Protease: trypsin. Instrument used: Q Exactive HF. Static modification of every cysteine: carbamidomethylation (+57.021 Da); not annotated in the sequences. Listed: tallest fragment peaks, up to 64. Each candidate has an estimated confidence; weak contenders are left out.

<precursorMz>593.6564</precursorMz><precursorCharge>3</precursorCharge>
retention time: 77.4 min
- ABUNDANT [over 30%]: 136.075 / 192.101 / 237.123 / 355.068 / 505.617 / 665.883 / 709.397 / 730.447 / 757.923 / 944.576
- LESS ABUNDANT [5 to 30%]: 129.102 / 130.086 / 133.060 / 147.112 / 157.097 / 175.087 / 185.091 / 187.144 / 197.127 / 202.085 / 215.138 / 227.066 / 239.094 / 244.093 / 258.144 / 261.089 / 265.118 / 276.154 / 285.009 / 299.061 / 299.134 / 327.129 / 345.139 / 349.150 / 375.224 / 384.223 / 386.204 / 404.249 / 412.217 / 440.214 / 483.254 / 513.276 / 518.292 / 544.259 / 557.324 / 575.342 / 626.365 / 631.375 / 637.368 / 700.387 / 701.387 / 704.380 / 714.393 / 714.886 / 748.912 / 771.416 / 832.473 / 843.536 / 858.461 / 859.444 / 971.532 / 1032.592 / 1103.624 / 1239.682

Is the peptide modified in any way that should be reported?
Modifications to report: none.

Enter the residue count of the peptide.
The peptide has 17 residues.

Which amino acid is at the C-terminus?
Lysine, K.

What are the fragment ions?
129.102 y1-H2O, 130.086 y1-NH3, 136.075 Y immonium, 147.112 y1, 157.097 int. PS-CO, 185.091 int. PS, 237.123 a2, 258.144 y2-H2O, 265.118 b2, 276.154 y2, 299.134 int. PSGG, 375.224 y3, 412.217 int. PSGGL, 483.254 int. PSGGLA, 505.617 y15(3+), 557.324 y5-H2O, 575.342 y5, 637.368 y12(2+), 665.883 y13(2+), 700.387 y14-H2O(2+), 704.380 y6, 709.397 y14(2+), 748.912 y15-H2O(2+), 757.923 y15(2+), 832.473 y7, 1032.592 y9, 1103.624 y10

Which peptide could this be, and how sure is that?
YTPSGGLASLKESIVEK - 99%